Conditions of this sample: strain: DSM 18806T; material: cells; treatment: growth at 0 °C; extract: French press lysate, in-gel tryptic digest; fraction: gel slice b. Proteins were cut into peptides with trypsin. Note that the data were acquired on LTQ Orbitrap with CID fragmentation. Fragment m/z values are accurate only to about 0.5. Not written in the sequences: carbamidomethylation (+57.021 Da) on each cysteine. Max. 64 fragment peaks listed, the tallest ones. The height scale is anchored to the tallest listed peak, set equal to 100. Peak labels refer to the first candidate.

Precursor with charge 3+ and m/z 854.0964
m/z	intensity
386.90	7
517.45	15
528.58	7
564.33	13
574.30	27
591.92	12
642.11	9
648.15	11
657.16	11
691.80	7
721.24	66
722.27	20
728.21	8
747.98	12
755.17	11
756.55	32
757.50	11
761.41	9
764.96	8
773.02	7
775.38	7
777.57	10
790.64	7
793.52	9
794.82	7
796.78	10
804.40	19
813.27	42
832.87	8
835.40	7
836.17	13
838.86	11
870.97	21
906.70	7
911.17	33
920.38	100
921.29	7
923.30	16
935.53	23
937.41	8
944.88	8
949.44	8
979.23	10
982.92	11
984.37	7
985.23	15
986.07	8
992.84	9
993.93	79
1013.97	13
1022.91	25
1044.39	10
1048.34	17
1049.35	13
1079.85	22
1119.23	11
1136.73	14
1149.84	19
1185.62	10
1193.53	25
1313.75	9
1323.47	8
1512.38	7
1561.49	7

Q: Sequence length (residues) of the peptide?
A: Residue count: 23.

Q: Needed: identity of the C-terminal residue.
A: The residue is arginine (R).

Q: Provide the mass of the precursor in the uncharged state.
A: With 1.00728 as the proton mass, (m/z − 1.00728) × 3 = 2559.267 Da.

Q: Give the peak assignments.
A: y4 (517.45), b9^2 (528.58), b10^2 (564.33), y5 (574.30), b5 (642.11), b12^2 (657.16), y6 (721.24), y6 isotope (722.27), b14-H2O^2 (747.98), b6 (755.17), b14^2 (756.55), b15-H2O^2 (804.40), b15^2 (813.27), b16^2 (870.97), b17^2 (920.38), y8 (935.53), b18^2 (993.93), b19^2 (1022.91), y9 (1048.34), y9 isotope (1049.35), b20^2 (1079.85), b22^2 (1193.53), b12 (1313.75)

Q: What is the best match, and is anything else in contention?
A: {"ELRNELTEAADAQAIDVFGDNLR": 0.99}

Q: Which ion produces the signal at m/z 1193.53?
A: The ion at m/z 1193.53 is b22^2, corresponding to the first 22 residues (ELRNELTEAADAQAIDVFGDNL), charge 2+.

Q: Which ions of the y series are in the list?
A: y4, y5, y6, y8 and y9.

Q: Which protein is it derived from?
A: S1 motif domain-containing protein (C8U37_10567, A0A2T5IMY0), residues 290 to 312.

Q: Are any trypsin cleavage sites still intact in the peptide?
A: 1 altogether: after R3.